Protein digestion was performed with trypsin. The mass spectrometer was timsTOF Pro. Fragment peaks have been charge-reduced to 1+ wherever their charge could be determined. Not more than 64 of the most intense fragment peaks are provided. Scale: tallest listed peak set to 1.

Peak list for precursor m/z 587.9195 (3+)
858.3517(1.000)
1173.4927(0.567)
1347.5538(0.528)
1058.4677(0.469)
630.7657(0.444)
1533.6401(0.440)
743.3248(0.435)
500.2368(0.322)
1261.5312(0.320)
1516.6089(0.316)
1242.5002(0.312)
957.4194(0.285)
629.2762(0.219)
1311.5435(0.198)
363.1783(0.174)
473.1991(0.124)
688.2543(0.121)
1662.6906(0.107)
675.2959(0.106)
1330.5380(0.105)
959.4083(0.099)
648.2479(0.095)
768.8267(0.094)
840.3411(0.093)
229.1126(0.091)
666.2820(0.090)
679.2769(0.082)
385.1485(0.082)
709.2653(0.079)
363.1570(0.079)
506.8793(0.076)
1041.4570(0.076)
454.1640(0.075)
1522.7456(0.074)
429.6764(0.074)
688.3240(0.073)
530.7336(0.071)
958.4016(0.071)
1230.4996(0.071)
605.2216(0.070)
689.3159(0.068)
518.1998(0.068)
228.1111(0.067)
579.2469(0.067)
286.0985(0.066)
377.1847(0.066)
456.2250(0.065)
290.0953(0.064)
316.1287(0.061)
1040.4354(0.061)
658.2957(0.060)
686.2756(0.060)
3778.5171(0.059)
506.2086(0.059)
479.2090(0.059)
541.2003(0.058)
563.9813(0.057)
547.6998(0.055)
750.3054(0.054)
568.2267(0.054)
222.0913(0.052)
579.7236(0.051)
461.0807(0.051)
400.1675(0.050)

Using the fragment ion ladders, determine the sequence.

Precursor neutral mass is 1760.737 Da (m/z 587.9195, charge state 3+).

The y series goes from the C-terminus, and its starting value is water plus a proton (19.018):
y 363.1783: +344.1605 = unidentified residues
y 500.2368: +137.0585 = H
y 629.2762: +129.0394 = E
y 743.3248: +114.0486 = N
y 858.3517: +115.0269 = D
y 957.4194: +99.0677 = V
y 1058.4677: +101.0483 = T
y 1173.4927: +115.0250 = D
y 1347.5538: +174.0611 = perhaps S + S
y 1533.6401: +186.0863 = W
y 1662.6906: +129.0505 = E
MH+ - last y ion: 99.05 = V

Combined: VEW(174.0611 Da)DTVDNEH(344.1605 Da). These steps give only the mass of each gap.

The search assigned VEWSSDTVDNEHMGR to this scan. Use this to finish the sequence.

SS accounts for the 174.0611 gap (calc. 174.064).
MGR accounts for the 344.1605 gap (calc. 344.163).
The peptide's calculated mass is 1760.742 Da.

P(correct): 99%
Matched peaks: 363.1783 = y3+ +MGR | 500.2368 = y4+ +H | 629.2762 = y5+ +E | 743.3248 = y6+ +N | 858.3517 = y7+ +D | 429.6764 = y7++ | 957.4194 = y8+ +V | 479.2090 = y8++ | 1058.4677 = y9+ +T | 1173.4927 = y10+ +D | 630.7657 = y11++ +S | 1347.5538 = y12+ +S | 1533.6401 = y13+ +W | 1662.6906 = y14+ +E | 363.1570 = y6-H2O++ | 840.3411 = y7-H2O+ | 1242.5002 = y11-H2O+ | 1330.5380 = y12-NH3+ | 1516.6089 = y13-NH3+ | 686.2756 = b6-H2O+ | 290.0953 = SSD internal | 316.1287 = EW internal